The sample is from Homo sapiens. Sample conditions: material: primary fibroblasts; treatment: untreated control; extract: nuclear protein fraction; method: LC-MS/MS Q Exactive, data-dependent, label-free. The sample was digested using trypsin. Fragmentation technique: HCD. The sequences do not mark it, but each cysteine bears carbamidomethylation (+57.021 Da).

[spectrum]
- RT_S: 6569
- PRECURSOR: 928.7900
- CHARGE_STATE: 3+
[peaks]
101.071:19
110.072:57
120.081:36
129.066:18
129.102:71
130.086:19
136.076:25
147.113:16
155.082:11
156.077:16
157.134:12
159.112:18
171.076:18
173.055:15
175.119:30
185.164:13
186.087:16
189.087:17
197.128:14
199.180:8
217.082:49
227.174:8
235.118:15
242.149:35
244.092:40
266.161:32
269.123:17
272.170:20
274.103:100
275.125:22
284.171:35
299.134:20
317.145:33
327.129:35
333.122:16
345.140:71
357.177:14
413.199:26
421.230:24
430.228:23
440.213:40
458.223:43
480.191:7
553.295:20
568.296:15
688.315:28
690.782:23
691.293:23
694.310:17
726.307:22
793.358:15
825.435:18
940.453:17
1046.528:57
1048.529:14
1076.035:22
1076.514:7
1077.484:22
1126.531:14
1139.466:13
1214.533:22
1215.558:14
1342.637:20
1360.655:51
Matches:
  TDGALLVNAM[+15.9949]FFKPHWDEKFHHK (prob. 90%)
Elemental formula: C130H186N34O33S; Calculated monoisotopic mass: 2783.3642 Da; Precursor mass error: -5.8 ppm; Explained intensity: 68%; Backbone bonds with an ion: 12 of 22; Protein: Serpin H1 (SERPINH1, P50454); Residues: 195-217; Species: Homo sapiens
Fragment ions: {"101.07": "int GA-CO", "110.07": "immonium H", "120.08": "immonium F", "129.07": "int GA", "129.10": "y_1-H2O", "130.09": "y_1-NH3", "147.11": "y_1", "173.06": "int DG", "186.09": "int NA", "189.09": "a_2", "199.18": "int LL-CO", "217.08": "b_2", "227.17": "int LL", "235.12": "int PH", "242.15": "int GAL", "244.09": "int DGA", "266.16": "y_2-H2O", "274.10": "b_3", "275.13": "int HH", "284.17": "y_2", "317.15": "a_4", "327.13": "b_4-H2O", "333.12": "int NAM[+15.9949]", "345.14": "b_4", "357.18": "int DGAL", "421.23": "y_3", "430.23": "a_5", "440.21": "b_5-H2O", "458.22": "b_5", "480.19": "int NAM[+15.9949]F", "553.30": "b_6-H2O", "568.30": "y_4", "793.36": "int PHWDEK", "825.44": "y_6", "940.45": "y_7", "1126.53": "y_8", "1342.64": "y_10-H2O", "1360.66": "y_10"}